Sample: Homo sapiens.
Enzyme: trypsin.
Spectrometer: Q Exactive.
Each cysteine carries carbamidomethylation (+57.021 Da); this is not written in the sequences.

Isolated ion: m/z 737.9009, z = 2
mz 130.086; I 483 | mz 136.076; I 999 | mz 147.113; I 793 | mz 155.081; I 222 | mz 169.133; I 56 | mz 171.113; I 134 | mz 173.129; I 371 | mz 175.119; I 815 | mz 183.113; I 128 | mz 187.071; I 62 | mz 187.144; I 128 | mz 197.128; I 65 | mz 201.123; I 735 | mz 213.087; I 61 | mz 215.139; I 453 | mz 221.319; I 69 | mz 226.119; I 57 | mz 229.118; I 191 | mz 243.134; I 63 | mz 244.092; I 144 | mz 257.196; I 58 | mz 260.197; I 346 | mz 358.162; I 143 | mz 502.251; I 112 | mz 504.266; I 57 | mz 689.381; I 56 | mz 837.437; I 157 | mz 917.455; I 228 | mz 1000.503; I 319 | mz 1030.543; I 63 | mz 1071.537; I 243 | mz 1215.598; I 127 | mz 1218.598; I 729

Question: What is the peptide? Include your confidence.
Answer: KKFAYGYIEDLK
How sure: 99%
Other candidates: none close

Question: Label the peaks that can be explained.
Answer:
y(1)-NH3 130.086
Y immonium 136.076
y(1) 147.113
DL-CO internal 201.123
IE-CO internal 215.139
DL internal 229.118
IE internal 243.134
b(2) 257.196
y(2) 260.197
IED internal 358.162
y(4) 504.266
y(7) 837.437
y(8) 1000.503
y(9) 1071.537
b(10) 1215.598
y(10) 1218.598

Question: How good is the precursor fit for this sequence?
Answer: The theoretical value, m/z 737.9007, yields a relative error of +0.3 ppm.

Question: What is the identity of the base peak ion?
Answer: What appears at m/z 136.076 is Y immonium, namely the immonium ion of tyrosine.

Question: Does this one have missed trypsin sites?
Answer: The enzyme failed to cut after K1 and K2, giving a count of 2.